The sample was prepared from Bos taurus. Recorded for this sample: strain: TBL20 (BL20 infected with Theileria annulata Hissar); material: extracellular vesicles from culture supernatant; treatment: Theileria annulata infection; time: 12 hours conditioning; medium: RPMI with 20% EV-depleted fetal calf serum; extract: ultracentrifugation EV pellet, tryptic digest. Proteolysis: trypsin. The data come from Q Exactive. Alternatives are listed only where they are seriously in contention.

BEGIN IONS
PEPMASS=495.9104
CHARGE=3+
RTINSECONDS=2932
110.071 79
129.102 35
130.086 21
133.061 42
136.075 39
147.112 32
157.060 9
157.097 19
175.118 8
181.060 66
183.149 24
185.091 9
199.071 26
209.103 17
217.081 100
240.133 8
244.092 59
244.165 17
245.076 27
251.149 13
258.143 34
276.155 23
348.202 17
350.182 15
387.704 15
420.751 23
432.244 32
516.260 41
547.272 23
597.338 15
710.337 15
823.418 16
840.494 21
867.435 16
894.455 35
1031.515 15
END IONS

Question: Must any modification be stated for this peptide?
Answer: No.

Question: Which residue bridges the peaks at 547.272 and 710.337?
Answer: With a residue mass of 163.063, tyrosine (Y) matches the gap of 163.065.

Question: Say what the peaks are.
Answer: 110.07 -> imm. H | 129.10 -> y1-H2O | 130.09 -> y1-NH3 | 136.08 -> imm. Y | 147.11 -> y1 | 157.10 -> internal GV | 209.10 -> internal HA | 217.08 -> a2 | 245.08 -> b2 | 251.15 -> internal LH | 258.14 -> y2-H2O | 276.16 -> y2 | 348.20 -> internal PLH | 432.24 -> y4 | 516.26 -> y9²⁺ | 547.27 -> y5 | 710.34 -> y6 | 823.42 -> y7 | 894.46 -> y8 | 1031.52 -> y9

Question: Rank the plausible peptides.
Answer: DEPLHALYDGVEK - 0.99

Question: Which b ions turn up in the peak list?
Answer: b2.

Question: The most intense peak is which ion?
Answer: m/z 217.081 is labelled a2, which refers to the first 2 residues (DE), charge 1+, minus CO.

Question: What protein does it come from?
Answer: Asparagine synthetase [glutamine-hydrolyzing] (ASNS, Q1LZA3), residues 209 to 221.

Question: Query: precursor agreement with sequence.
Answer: The deviation from the calculated m/z of 495.9122 is -3.6 ppm.